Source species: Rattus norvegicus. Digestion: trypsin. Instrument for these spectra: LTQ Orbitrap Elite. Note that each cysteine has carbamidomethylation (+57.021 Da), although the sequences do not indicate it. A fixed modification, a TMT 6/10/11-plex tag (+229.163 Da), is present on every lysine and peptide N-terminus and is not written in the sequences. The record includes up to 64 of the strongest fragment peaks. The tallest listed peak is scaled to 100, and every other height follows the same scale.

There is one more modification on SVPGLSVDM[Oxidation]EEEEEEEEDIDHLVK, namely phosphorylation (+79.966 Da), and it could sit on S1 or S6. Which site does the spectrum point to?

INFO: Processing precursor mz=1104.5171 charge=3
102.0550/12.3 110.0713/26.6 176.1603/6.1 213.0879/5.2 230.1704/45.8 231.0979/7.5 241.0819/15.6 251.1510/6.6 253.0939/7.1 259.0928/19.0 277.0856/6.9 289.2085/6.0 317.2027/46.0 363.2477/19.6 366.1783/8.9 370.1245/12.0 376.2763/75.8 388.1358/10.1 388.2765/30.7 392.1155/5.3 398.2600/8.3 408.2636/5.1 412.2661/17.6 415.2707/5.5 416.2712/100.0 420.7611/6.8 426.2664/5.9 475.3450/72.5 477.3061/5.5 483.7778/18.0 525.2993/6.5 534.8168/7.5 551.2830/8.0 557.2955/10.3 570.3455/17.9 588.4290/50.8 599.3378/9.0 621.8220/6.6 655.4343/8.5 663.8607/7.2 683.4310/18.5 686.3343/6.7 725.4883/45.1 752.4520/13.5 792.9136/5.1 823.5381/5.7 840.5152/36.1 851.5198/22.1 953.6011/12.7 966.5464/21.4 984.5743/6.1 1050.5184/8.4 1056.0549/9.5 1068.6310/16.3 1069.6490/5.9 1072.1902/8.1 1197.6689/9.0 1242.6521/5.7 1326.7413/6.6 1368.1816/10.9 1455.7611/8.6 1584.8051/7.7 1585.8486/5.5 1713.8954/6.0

Agreement with b1 at 317.2027, b2 at 416.2712 and b5 at 683.4310 is found for S6 but not for S1. Site: S6. Peptide: SVPGLS[Phospho]VDM[Oxidation]EEEEEEEEDIDHLVK.

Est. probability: 99%
Assigned peaks: 416.2712 -> b2, 376.2763 -> y1, 475.3450 -> y2, 588.4290 -> y3, 317.2027 -> b1, 230.1704 -> tag ion, 725.4883 -> y4, 840.5152 -> y5, 388.2765 -> a2, 110.0713 -> imm. H, 851.5198 -> b7-H3PO4, 966.5464 -> b8-H3PO4, 363.2477 -> y4++, 259.0928 -> internal EE, 683.4310 -> b5, 570.3455 -> b4, 1068.6310 -> y7, 241.0819 -> internal EE-H2O, 752.4520 -> b6-H3PO4, 953.6011 -> y6, 102.0550 -> imm. E, 370.1245 -> internal EEE-H2O, 388.1358 -> internal EEE, 599.3378 -> y8++, 1197.6689 -> y8, 366.1783 -> internal IDH, 1455.7611 -> y10, 655.4343 -> a5, 398.2600 -> b2-H2O, 1584.8051 -> y11, 231.0979 -> internal EE-CO, 534.8168 -> y7++, 663.8607 -> y9++, 253.0939 -> internal DH, 277.0856 -> internal M[Oxidation]E, 420.7611 -> y5++, 251.1510 -> internal HL, 289.2085 -> a1, 477.3061 -> y6++, 392.1155 -> internal DM[Oxidation]E